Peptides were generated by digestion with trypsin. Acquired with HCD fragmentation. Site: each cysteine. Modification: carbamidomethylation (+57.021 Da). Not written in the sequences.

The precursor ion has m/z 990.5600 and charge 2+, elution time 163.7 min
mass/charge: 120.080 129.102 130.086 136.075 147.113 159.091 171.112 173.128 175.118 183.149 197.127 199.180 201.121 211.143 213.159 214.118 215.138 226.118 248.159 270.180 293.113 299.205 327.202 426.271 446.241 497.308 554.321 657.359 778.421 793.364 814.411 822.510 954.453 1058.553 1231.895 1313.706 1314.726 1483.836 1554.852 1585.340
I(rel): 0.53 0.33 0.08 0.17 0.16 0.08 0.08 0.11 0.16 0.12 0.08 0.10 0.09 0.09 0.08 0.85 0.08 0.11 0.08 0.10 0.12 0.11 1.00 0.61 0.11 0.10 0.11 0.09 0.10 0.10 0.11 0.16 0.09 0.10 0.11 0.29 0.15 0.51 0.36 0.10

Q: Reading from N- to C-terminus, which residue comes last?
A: Lysine, symbol K.

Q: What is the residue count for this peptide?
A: Length: 18 residues.

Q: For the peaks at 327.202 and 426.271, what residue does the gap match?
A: The gap comes to 99.069. The residue that fits is valine (V), residue mass 99.068.

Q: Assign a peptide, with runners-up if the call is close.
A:
1. [Carbamyl]-AVLVAGLYDNVGKIIYTK (firm, 99%)

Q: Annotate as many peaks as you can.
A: y(1) (147.113), y(2) (248.159), y(7) (822.510), y(11) (1313.706), y(11)++ (657.359), y(14) (1554.852), b(2) (214.118), b(3) (327.202), b(4) (426.271), b(5) (497.308), b(6) (554.321), y(1)-H2O (129.102), y(1)-NH3 (130.086), a(3) (299.205), int VA (171.112), int VL (213.159), immonium Y (136.075)

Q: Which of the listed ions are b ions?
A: b2, b3, b4, b5 and b6.

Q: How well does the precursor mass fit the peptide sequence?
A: The calculated value is m/z 990.5619, and the resulting error is -1.9 ppm.